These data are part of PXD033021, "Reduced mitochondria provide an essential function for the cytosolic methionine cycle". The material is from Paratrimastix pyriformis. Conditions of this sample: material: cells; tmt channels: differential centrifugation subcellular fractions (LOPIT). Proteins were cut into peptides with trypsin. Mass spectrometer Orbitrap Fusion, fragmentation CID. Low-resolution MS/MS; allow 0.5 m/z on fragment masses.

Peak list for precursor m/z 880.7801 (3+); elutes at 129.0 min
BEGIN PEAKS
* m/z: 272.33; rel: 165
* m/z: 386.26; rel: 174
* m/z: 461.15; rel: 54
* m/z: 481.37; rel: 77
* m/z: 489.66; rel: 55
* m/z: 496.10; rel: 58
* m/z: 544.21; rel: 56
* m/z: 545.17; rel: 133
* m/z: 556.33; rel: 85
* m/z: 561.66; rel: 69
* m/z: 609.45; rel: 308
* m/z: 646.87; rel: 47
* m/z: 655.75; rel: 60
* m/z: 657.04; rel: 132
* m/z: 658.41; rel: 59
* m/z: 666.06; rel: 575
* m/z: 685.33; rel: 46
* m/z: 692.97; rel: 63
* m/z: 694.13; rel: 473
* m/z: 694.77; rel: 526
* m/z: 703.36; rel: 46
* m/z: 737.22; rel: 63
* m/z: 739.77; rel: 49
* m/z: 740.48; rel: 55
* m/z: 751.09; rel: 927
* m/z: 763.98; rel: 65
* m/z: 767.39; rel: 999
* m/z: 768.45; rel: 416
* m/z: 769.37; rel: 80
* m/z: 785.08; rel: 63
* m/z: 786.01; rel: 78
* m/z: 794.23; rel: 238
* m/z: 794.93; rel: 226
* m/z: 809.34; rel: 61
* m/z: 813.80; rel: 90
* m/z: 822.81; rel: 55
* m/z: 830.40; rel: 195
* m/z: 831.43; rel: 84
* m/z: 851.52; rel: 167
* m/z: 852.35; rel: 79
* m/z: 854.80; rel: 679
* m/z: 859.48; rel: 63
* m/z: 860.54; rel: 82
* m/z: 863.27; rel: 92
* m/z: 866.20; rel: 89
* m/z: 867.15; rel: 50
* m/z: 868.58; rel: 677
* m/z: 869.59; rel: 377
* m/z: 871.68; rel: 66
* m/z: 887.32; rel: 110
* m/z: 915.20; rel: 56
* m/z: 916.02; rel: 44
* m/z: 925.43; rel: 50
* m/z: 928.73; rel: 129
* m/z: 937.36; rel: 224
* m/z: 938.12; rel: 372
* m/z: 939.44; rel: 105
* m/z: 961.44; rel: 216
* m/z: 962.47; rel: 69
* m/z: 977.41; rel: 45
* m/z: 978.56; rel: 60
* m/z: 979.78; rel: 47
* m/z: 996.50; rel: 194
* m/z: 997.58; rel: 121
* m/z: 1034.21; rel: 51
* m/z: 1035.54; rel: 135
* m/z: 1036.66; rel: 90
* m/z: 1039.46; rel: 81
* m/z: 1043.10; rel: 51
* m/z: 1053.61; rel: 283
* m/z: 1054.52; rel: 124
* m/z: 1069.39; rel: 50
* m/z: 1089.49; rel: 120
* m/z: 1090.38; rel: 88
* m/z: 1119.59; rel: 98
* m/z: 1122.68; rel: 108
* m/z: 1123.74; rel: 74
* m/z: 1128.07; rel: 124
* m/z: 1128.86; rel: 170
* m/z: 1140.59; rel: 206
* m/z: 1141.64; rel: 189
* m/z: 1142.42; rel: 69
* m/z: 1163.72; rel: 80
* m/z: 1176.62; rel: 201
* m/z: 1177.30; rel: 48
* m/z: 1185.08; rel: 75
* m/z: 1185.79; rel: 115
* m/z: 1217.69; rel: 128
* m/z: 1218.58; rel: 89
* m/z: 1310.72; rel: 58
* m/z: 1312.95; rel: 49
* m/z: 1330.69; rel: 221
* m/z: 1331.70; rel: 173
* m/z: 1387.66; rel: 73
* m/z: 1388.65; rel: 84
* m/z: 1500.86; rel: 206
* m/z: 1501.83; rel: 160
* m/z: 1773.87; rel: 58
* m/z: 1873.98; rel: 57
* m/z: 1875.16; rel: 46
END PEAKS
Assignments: y2 +PR = 272.33; y3 +N = 386.26; y5 +GL = 556.33; y7 +PN = 767.39; y8 +T = 868.58; y9 +A = 939.44; y10 +G = 996.50; y11 +G = 1053.61; y12 +S = 1140.59; y14 +GI = 1310.72; y14 2+ = 655.75; b5 = 830.40; b6 +M = 961.44; b7 +Q = 1089.49; b8 +Q = 1217.69; b8 2+ = 609.45; b9 +L = 1330.69; b9 2+ = 666.06; b10 +G = 1387.66; b11 +I = 1500.86; b11 2+ = 751.09; b12 2+ +S = 794.23; b15 2+ +GGA = 887.32; b16 +T = 1873.98; b16 2+ = 937.36; b18 2+ +PN = 1043.10; b20 2+ +GL = 1128.07; b21 2+ +N = 1185.08; y10-H2O = 978.56; y11-H2O = 1035.54; y14-H2O 2+ = 646.87; y15-H2O 2+ = 703.36; b16-H2O 2+ = 928.73; b18-H2O 2+ = 1034.21; b14 2+ or y8-NH3 = 851.52; y7 isotope = 768.45; b5 isotope = 831.43; y8 isotope = 869.59; y10 isotope = 997.58; y11-H2O isotope = 1036.66; y11 isotope = 1054.52; b7 isotope = 1090.38; y12 isotope = 1141.64; b8 isotope = 1218.58; b9 isotope = 1331.70; b11 isotope = 1501.83; b16 isotope = 1875.16
Matches:
1) (tmt)-DEQDLMQQLGISGGATPNGLNPR - 99%
Molecular formula: C107[13C]4H183N32[15N]O39S; Share of listed intensity explained: 62%; Backbone bonds with an ion: 15 of 22; Taxon: Paratrimastix pyriformis; Precursor neutral mass: 2639.318 Da; Stretches of unproven order: D1-L5, P17-N18, G19-L20, P22-R23